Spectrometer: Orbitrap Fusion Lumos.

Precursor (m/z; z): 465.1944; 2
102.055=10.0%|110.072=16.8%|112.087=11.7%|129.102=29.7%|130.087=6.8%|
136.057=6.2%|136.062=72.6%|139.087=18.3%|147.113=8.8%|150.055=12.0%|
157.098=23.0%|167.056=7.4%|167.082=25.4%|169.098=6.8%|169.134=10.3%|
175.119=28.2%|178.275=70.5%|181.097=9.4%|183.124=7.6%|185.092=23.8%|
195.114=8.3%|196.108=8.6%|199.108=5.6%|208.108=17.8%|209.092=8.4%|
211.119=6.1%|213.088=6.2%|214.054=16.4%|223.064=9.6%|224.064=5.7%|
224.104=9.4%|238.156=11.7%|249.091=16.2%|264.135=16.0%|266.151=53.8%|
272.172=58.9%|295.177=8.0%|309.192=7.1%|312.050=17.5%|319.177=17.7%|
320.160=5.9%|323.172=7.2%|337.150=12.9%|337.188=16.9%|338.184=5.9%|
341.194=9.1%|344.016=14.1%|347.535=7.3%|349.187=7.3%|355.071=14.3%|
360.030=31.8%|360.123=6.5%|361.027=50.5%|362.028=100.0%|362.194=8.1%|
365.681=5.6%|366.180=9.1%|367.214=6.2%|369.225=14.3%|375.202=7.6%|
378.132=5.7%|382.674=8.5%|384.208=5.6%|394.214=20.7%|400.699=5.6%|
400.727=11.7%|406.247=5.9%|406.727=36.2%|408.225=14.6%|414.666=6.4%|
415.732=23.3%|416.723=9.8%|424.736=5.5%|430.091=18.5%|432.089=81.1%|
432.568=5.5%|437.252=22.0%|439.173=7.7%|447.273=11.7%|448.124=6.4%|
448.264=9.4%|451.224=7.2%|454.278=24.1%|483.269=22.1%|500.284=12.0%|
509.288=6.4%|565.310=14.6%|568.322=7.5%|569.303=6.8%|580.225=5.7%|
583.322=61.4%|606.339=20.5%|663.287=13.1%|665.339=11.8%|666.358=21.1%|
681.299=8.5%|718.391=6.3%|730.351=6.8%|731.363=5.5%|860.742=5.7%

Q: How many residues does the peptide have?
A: Residue count: 7.

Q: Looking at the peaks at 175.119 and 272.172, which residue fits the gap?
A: The step is 97.053; proline (P) has residue mass 97.053 and matches it.

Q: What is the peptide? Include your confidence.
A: TM[Oxidation]ELS[Phospho]PR [near certain]

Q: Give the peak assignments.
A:
m/z 583.32: y5-H3PO4
m/z 272.17: y2
m/z 175.12: y1
m/z 454.28: y4-H3PO4
m/z 185.09: b2-CH4SO
m/z 249.09: b2
m/z 663.29: y5-H2O
m/z 112.09: imm. R-NH3
m/z 102.06: imm. E
m/z 341.19: y3-H3PO4
m/z 681.30: y5
m/z 382.67: y6-CH4SO++
m/z 439.17: y3
m/z 730.35: y6-H3PO4
m/z 360.12: b3-H2O
m/z 414.67: y6++
m/z 378.13: b3
m/z 365.68: y6-H3PO4++
m/z 731.36: y6-H3PO4 13C

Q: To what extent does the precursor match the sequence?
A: Theory gives m/z 465.1935; the error is then +1.8 ppm.

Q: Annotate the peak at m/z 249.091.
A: Identity of m/z 249.091: b2 - the first 2 residues (TM), charge 1+.

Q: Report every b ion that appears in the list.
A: b2 and b3.

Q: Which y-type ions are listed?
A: y1, y2, y3, y5 and y6.